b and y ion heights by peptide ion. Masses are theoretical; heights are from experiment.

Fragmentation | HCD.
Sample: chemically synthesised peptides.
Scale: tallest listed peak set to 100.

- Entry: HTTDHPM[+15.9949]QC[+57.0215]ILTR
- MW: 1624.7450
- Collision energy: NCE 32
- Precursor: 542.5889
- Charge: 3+
Product m/z	rel. int.	annotation
175.12	11	y1
239.11	15	b2
276.17	6	y2
296.63	5	b5^2
345.15	4	b6^2
389.25	10	y3
395.72	2	y6^2
418.67	5	b7^2
455.19	22	b4
469.23	6	y7^2
482.70	1	b8^2
502.33	10	y4
517.76	100	y8^2
562.72	6	b9^2
586.29	8	y9^2
592.25	43	b5
619.26	4	b10^2
643.80	2	y10^2
662.37	22	y5
694.33	12	y11^2
744.85	30	y12^2
790.42	39	y6
937.46	9	y7
1034.51	12	y8
//

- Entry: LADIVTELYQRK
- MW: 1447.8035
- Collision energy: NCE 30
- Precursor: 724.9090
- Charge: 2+
Product m/z	rel. int.	annotation
147.11	4	y1
185.13	13	b2
300.16	79	b3
303.21	6	y2
413.24	27	b4
431.27	8	y3
469.26	7	y7^2
512.31	9	b5
518.79	10	y8^2
575.33	19	y9^2
594.34	24	y4
613.36	2	b6
632.85	30	y10^2
651.86	1	b11^2
668.37	21	y11^2
707.42	28	y5
742.40	5	b7
836.46	27	y6
855.48	2	b8
937.51	100	y7
1018.55	4	b9
1036.58	67	y8
1149.66	8	y9
1264.69	15	y10
1302.71	2	b11
1335.73	3	y11
//

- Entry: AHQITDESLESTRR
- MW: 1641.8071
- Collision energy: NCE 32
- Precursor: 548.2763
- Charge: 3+
Product m/z	rel. int.	annotation
175.12	8	y1
209.10	64	b2
260.15	3	y4^2
337.16	16	b3
424.73	7	y7^2
450.25	2	b4
489.25	22	y8^2
519.30	2	y4
546.77	5	y9^2
597.29	22	y10^2
648.34	1	y5
653.83	49	y11^2
666.32	1	b6
717.86	100	y12^2
786.39	2	y13^2
795.36	1	b7
977.50	1	y8
//

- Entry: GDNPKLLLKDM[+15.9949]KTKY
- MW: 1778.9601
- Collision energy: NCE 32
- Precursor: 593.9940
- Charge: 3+
Product m/z	rel. int.	annotation
173.06	37	b2
182.08	100	y1
287.10	22	b3
310.18	37	y2
343.68	11	y5^2
384.15	7	b4
401.19	11	y6^2
411.22	15	y3
465.24	19	y7^2
521.78	19	y8^2
539.32	15	y4
547.81	22	b10^2
578.33	15	y9^2
621.33	7	b11^2
625.33	37	b6
634.87	26	y10^2
685.38	15	b12^2
686.35	30	y5
698.92	11	y11^2
735.90	15	b13^2
738.41	74	b7
747.44	63	y12^2
799.95	15	b14^2
801.38	41	y6
804.46	4	y13^2
851.50	37	b8
929.48	15	y7
979.59	4	b9
1042.56	4	y8
1094.62	4	b10
//

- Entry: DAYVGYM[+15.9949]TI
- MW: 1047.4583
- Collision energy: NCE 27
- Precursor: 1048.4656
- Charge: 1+
Product m/z	rel. int.	annotation
187.07	5	b2
233.15	5	y2
350.13	100	b3
380.18	80	y3
449.20	28	b4
506.22	66	b5
543.25	26	y4
600.27	21	y5
669.29	55	b6
699.34	59	y6
816.32	26	b7
862.40	21	y7
917.37	14	b8
//

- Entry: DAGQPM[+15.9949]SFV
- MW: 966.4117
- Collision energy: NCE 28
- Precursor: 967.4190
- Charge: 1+
Product m/z	rel. int.	annotation
187.07	3	b2
372.15	3	b4
469.20	2	b5
499.22	2	y4
596.27	100	y5
616.24	4	b6
703.27	4	b7
850.34	7	b8
//

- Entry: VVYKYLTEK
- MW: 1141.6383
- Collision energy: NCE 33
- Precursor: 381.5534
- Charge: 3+
Product m/z	rel. int.	annotation
147.11	68	y1
199.14	10	b2
276.16	25	y2
377.20	70	y3
391.23	12	y6^2
472.76	9	y7^2
490.29	35	y4
522.29	3	y8^2
653.35	100	y5
781.45	45	y6
944.51	13	y7
//

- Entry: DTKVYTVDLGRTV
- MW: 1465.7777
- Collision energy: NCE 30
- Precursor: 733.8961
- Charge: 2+
Product m/z	rel. int.	annotation
217.08	3	b2
345.18	20	b3
375.24	1	y3
432.26	9	y4
444.25	51	b4
545.34	29	y5
607.31	12	b5
624.83	3	b11^2
625.86	22	y11^2
660.37	21	y6
675.36	2	b12^2
676.38	19	y12^2
708.36	3	b6
759.44	19	y7
807.42	3	b7
860.48	43	y8
922.45	3	b8
1023.55	100	y9
1122.62	43	y10
1250.71	2	y11
//

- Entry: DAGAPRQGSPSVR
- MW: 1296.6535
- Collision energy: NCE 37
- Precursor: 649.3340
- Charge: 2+
Product m/z	rel. int.	annotation
175.12	30	y1
187.07	10	b2
244.09	36	b3
274.19	3	y2
315.13	7	b4
458.27	6	y4
492.27	8	y9^2
527.79	2	y10^2
545.30	2	y5
556.30	4	y11^2
568.28	3	b6
591.82	100	y12^2
602.33	10	y6
696.34	1	b7
730.38	14	y7
753.36	1	b8
840.40	10	b9
1024.48	9	b11
1123.55	6	b12
//

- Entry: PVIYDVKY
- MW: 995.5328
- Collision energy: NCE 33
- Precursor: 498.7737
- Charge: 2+
Product m/z	rel. int.	annotation
182.08	13	y1
197.13	100	b2
310.18	57	y2
310.21	27	b3
409.24	26	y3
473.28	6	b4
524.27	11	y4
588.30	42	b5
687.33	19	y5
800.42	28	y6
899.49	11	y7
//